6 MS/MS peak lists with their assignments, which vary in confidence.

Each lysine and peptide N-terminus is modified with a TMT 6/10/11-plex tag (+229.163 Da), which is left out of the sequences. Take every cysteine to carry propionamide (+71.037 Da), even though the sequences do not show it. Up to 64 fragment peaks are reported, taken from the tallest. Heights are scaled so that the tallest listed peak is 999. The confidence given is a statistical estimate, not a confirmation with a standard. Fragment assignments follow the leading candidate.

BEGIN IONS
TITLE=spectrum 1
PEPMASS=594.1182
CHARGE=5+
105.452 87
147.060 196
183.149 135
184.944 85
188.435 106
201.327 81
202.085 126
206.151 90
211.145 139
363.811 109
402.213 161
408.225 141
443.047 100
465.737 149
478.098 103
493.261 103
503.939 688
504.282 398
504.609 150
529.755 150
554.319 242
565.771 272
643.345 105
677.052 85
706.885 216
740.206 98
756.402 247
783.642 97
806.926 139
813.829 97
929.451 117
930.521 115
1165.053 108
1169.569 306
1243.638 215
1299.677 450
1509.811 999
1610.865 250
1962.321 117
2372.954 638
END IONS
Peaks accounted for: y10 at 1509.811 | y10(3+) at 503.939 | y8 at 1299.677 | y7-NH3 at 1169.569 | y11 at 1610.865 | y9(2+) at 706.885 | b10 at 1243.638 | y5(2+) at 465.737 | y4(2+) at 408.225 | int PL at 211.145 | int PL-CO at 183.149 | int SGG at 202.085
Best candidate: NSLCPSGGNILTPLLQQDCHQK, 0.90
Theoretical neutral mass: 2965.5519 Da
Backbone bonds with an ion: 7 of 21
Protein's organism: Mus musculus
Measured neutral mass: 2965.555 Da
Order not fixed by the main ion series: N1-I10, L15-Q17, C19-K22

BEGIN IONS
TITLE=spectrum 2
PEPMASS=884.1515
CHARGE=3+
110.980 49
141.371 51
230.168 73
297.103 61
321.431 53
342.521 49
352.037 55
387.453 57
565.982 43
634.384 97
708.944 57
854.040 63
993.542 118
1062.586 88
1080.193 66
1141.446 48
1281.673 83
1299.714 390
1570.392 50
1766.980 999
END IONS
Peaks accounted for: y9 at 1299.714 | b6 at 993.542 | b3 at 634.384 | intact tag at 230.168
Best candidate: YQLPVYCLAPPINMIEEK, 0.60 or something unlisted, 0.40
Measured neutral mass: 2649.433 Da

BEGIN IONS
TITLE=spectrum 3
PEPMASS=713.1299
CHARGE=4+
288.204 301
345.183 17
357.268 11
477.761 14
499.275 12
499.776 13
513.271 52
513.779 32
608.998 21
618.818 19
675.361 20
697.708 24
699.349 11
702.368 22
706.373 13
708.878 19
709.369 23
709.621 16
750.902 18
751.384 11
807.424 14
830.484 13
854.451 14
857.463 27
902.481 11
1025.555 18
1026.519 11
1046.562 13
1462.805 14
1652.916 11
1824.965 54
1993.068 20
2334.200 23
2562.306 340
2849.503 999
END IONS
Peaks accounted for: p at 2849.503 | b20 at 2562.306 | y2 at 288.204 | y15 at 1824.965 | b7(2+) at 513.271 | b5 at 857.463 | b18 at 2334.200 | y15(3+) at 608.998 | b10(2+) at 675.361 | y17 at 1993.068 | p-NH3(4+) at 708.878 | b9(2+) at 618.818 | y12(2+) at 750.902 | b7 at 1025.555 | b3(2+) at 345.183 | b11 at 1462.805 | y13(2+) at 807.424 | b6(2+) at 477.761
Best candidate: RCEAPPAPNLLLTCDRPDLDLR, 0.90
Theoretical neutral mass: 2848.4891 Da
Backbone bonds with an ion: 9 of 21
Protein's organism: Mus musculus
Measured neutral mass: 2848.490 Da
Order not fixed by the main ion series: R1-E3, A4-P5, P8-N9, L12-D18, L19-D20, L21-R22

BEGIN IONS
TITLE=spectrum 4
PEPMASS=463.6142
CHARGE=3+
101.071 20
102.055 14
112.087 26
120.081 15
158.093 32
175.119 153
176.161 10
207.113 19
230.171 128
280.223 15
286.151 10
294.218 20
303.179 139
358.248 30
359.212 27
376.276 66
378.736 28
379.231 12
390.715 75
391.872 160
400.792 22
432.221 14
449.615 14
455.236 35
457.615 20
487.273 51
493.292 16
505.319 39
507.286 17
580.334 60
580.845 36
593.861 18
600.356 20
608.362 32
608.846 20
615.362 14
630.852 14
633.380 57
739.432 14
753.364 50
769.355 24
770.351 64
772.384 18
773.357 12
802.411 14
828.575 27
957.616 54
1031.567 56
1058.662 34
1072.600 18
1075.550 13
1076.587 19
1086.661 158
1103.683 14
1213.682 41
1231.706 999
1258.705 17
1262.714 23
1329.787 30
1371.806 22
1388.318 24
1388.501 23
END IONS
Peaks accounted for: b5 at 1086.661 | y1 at 175.119 | y2 at 303.179 | intact tag at 230.171 | b4 at 957.616 | a5 at 1058.662 | y1-NH3 at 158.093 | b2(2+) at 358.248 | b3 at 828.575 | imm(R-NH3) at 112.087 | b1(2+) at 294.218 | p-H2O(3+) at 457.615 | imm(Q) at 101.071 | y6 at 802.411 | imm(E) at 102.055 | y3 at 432.221 | y2-NH3 at 286.151
Best candidate: KQLEEQR, 0.95
Theoretical neutral mass: 1387.8189 Da
Backbone bonds with an ion: 6 of 6
Measured neutral mass: 1387.821 Da
Order not fixed by the main ion series: none

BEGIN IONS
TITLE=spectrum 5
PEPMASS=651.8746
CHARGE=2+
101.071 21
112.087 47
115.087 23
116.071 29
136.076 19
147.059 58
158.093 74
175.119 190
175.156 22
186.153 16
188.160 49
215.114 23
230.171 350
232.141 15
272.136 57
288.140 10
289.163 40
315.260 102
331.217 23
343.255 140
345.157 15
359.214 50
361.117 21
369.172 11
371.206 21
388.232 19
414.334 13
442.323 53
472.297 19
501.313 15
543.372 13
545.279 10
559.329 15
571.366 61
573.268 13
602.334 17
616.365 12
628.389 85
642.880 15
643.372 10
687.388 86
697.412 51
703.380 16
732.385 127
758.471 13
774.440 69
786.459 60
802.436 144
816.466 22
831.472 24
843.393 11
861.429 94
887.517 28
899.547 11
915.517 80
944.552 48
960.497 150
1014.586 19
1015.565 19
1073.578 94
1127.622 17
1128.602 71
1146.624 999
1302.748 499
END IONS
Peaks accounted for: p at 1302.748 | intact tag at 230.171 | y1 at 175.119 | y9 at 960.497 | b5 at 802.436 | b1 at 343.255 | y7 at 732.385 | a1 at 315.260 | y8 at 861.429 | b4 at 628.389 | b6 at 915.517 | y1-NH3 at 158.093 | a5 at 774.440 | b3 at 571.366 | y3-NH3 at 272.136 | b2 at 442.323 | imm(R-NH3) at 112.087 | y3 at 289.163 | y2-NH3 at 215.114 | y4-NH3 at 371.206 | int EGC at 361.117 | y4 at 388.232 | b7 at 1014.586 | y2 at 232.141 | y5 at 501.313 | a3 at 543.372 | a2 at 414.334
Best candidate: LVEGCLVGGR, 0.99
Theoretical neutral mass: 1301.7328 Da
Backbone bonds with an ion: 9 of 9
Protein's organism: Mus musculus
Measured neutral mass: 1301.735 Da
Order not fixed by the main ion series: none

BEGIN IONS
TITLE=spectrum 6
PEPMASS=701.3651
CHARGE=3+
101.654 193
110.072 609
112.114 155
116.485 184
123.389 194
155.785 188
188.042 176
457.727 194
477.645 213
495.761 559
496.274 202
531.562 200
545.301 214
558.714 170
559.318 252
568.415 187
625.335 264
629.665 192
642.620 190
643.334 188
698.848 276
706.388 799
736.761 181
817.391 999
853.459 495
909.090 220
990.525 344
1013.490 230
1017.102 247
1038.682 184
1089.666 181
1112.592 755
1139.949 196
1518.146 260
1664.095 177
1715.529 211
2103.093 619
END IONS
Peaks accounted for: b9 at 1112.592 | y8(2+) at 495.761 | y8 at 990.525 | y9(2+) at 545.301
Best candidate: DDGGTQPLVLPM(+15.99)PTLM(+15.99)R, 0.60 or something unlisted, 0.40
Measured neutral mass: 2101.073 Da

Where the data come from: organism=Mus musculus. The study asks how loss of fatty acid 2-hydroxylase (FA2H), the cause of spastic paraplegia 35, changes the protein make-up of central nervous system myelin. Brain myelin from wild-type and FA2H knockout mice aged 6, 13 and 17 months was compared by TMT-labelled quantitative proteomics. The proteins had been digested by trypsin. Instrument of acquisition: LTQ Orbitrap Velos. Note that fragments of known charge are reported as if singly charged.